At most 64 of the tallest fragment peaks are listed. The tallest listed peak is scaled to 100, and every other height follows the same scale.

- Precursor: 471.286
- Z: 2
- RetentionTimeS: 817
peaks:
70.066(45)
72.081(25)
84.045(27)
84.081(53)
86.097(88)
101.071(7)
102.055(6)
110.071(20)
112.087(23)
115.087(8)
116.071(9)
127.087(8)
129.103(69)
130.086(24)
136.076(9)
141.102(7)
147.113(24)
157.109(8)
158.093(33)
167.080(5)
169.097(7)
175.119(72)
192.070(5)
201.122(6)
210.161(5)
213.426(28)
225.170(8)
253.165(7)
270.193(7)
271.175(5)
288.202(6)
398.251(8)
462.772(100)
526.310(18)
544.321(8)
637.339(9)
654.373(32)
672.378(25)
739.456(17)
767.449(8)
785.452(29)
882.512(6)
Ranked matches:
1) RLQQQLR | 0.99
PTMs: none | Monoisotopic mass: 940.5566 Da | Share of listed intensity explained: 59% | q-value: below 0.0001
Identified fragments: 175.119: y1 | 288.202: y2 | 544.321: y4 | 672.378: y5 | 785.452: y6 | 270.193: b2 | 398.251: b3 | 526.310: b4 | 654.373: b5 | 767.449: b6 | 157.109: y1-H2O | 158.093: y1-NH3 | 271.175: y2-NH3 | 253.165: b2-NH3 | 637.339: b5-NH3 | 739.456: a6 | 462.772: prec-NH3^2 | 84.045: Q-NH3 immonium | 86.097: L/I immonium | 101.071: Q immonium | 112.087: R-NH3 immonium

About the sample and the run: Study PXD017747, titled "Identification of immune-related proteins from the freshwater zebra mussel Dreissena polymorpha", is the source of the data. Sample species: Dreissena polymorpha. The proteins were cleaved with trypsin. Data acquired on Q Exactive HF.